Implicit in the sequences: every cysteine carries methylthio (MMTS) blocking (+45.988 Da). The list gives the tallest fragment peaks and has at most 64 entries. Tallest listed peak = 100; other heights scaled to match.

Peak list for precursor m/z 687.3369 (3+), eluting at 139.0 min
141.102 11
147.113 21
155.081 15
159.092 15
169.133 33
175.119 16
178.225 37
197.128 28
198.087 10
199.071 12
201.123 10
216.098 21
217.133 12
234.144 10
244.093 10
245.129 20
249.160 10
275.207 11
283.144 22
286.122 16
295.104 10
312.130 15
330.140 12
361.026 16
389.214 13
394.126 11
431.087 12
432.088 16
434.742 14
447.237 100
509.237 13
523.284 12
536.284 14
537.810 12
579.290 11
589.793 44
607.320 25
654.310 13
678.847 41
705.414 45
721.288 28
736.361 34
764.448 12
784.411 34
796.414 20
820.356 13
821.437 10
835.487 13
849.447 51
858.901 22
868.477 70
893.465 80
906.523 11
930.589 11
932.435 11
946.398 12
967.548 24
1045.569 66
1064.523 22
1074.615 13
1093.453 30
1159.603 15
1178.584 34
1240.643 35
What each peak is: 147.113 [y1] | 169.133 [a2] | 197.128 [b2] | 275.207 [y2] | 394.126 [int. PFC] | 434.742 [y7++] | 654.310 [y17+++] | 705.414 [y6] | 721.288 [b6] | 784.411 [y14++] | 820.356 [b7] | 858.901 [y15++] | 868.477 [y7] | 932.435 [y16++] | 946.398 [b9-H2O] | 967.548 [y8] | 1093.453 [b10] | 1240.643 [y11]
Ranked matches:
- VPFCPMVGSEVYSTEIKK: near certain
PTMs: only the fixed ones
Elemental formula: C92H146N20O27S3
Theoretical neutral mass: 2058.9828 Da
Share of listed intensity explained: 31%
Backbone bonds with an ion: 11 of 17
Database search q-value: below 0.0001
Protein match: RuvB-like 1 (Ruvbl1, P60122)
Protein's organism: Mus musculus
Neutral mass: 2058.989 Da
Stretches of unproven order: P5-M6, G8-E10, S13-I16

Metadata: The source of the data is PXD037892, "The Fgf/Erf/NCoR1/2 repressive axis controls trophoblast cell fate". The sample under study is from Mus musculus. Experimental condition: strain: TSGFP trophoblast stem cell line; material: trophoblast stem cells; genotype: Tbl1x-3xFlag overexpression; treatment: PD0325901; dose: 3 µM; extract: anti-FLAG co-immunoprecipitation of nuclear extract, on-bead digest; method: Orbitrap Fusion Lumos. Enzyme: trypsin. These are HCD spectra.